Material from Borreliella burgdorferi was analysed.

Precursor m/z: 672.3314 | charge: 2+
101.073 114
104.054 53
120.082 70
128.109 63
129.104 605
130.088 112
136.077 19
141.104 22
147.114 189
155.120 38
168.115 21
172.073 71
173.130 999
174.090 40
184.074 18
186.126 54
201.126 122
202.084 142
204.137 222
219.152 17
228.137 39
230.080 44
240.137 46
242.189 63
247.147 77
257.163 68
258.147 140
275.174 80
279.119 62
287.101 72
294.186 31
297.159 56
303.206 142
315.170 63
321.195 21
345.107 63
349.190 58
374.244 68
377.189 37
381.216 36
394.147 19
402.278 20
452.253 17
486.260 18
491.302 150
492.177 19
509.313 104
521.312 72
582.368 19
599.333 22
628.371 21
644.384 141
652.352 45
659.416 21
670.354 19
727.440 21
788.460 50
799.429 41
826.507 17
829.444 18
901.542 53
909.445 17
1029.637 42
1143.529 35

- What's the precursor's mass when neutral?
  1342.648 Da, i.e. (m/z − 1.00728) × 2.

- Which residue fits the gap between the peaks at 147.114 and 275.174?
  Gap of 128.060 observed, consistent with residue mass 128.059 for glutamine (Q).

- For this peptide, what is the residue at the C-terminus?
  Lysine, K.

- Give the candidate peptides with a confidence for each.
  1. KEGLIET[+79.9663]AFQK: 0.99

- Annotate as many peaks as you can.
  129.104 → y1-H2O
147.114 → y1
258.147 → b2
101.073 → imm Q
130.088 → y1-NH3
275.174 → y2
120.082 → imm F
257.163 → y2-H2O
315.170 → b3
297.159 → b3-H2O
240.137 → b2-H2O
486.260 → b9-H3PO4++

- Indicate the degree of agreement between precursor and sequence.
  From the calculated m/z, 672.3340, an error of -3.8 ppm follows.